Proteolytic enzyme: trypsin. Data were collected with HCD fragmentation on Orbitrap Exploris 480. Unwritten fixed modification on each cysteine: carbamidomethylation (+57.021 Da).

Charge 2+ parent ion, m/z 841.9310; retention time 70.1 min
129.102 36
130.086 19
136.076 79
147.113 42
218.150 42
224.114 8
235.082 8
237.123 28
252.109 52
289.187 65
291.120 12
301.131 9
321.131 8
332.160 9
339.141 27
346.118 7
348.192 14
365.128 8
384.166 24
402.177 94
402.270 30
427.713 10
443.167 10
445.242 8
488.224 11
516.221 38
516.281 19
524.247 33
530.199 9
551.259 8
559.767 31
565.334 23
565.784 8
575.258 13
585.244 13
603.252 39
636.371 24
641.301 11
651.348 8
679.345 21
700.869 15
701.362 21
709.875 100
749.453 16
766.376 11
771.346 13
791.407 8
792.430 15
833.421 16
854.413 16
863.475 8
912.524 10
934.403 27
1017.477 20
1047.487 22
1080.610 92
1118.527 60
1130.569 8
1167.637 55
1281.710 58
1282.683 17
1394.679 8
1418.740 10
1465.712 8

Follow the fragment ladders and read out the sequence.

The precursor m/z of 841.9310 at charge 2+ translates to a neutral mass of 1681.847 Da.

The y series goes from the C-terminus, and its starting value is water plus a proton (19.018):
y1 147.113: +128.095 = K
y2 218.150: +71.037 = A
y3 289.187: +71.037 = A
y4 402.270: +113.083 = L/I
y5 565.334: +163.064 = Y
y6 636.371: +71.037 = A
y7 749.453: +113.082 = L/I
y8 912.524: +163.071 = Y
y10 1080.610: +168.086 = a gap that may be A + P (this step gives no order)
y11 1167.637: +87.027 = S
y13 1418.740: +251.103 = a gap that may be H + N (this step gives no order)
Intact peptide (MH+) less the final y ion: 264.11 = a gap that may be T + Y (this step gives no order)

Series: b; read from: N-terminus; start: a proton (1.007):
b 402.177: +401.170 = a gap that this step does not resolve
b 516.221: +114.044 = N
b 603.252: +87.031 = S
b 771.346: +168.094 = a gap that may be A + P (this step gives no order)
b 934.403: +163.057 = Y
b 1047.487: +113.084 = L/I
b 1118.527: +71.040 = A
b 1394.679: +276.152 = a gap that may be L/I + Y (this step gives no order)
b 1465.712: +71.033 = A
Spacing between the final b ion and MH+ minus water: 199.13 = a gap that may be A + K (this step gives no order)

Given the precursor mass, the b ion at 402.177 and the y ion at 1418.740 break bonds that are 137.06 apart: H

Combined: [gap 264.11]HNS[gap 168.094]YLAYLAAK. These steps give only the mass of each gap. Mass does not tell L from I, so L stands for either.

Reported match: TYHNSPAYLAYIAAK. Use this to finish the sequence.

264.11 Da is TY, whose residues add up to 264.111.
168.094 Da is PA, whose residues add up to 168.090.
Peptide mass: 1681.846 Da (calculated).

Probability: 0.99
Explained peaks: 129.102 [y1-H2O] | 130.086 [y1-NH3] | 136.076 [Y immonium] | 147.113 [y1] | 218.150 [y2] | 224.114 [HN-CO internal] | 237.123 [a2] | 252.109 [HN internal] | 289.187 [y3] | 301.131 [YH internal] | 321.131 [HNS-H2O internal] | 332.160 [PAY internal] | 339.141 [HNS internal] | 348.192 [AYL internal] | 384.166 [b3-H2O] | 402.177 [b3] | 402.270 [y4] | 445.242 [PAYL internal] | 488.224 [a4] | 516.221 [b4] | 516.281 [PAYLA internal] | 524.247 [b9²⁺] | 551.259 [b10-NH3²⁺] | 559.767 [b10²⁺] | 565.334 [y5] | 575.258 [a5] | 585.244 [b5-H2O] | 603.252 [b5] | 636.371 [y6] | 641.301 [b11²⁺] | 679.345 [PAYLAY internal] | 700.869 [y13-H2O²⁺] | 701.362 [y13-NH3²⁺] | 709.875 [y13²⁺] | 749.453 [y7] | 771.346 [b7] | 791.407 [y14²⁺] | 833.421 [parent-NH3²⁺] | 912.524 [y8] | 934.403 [b8] | 1047.487 [b9] | 1080.610 [y10] | 1118.527 [b10] | 1167.637 [y11] | 1394.679 [b12] | 1418.740 [y13] | 1465.712 [b13]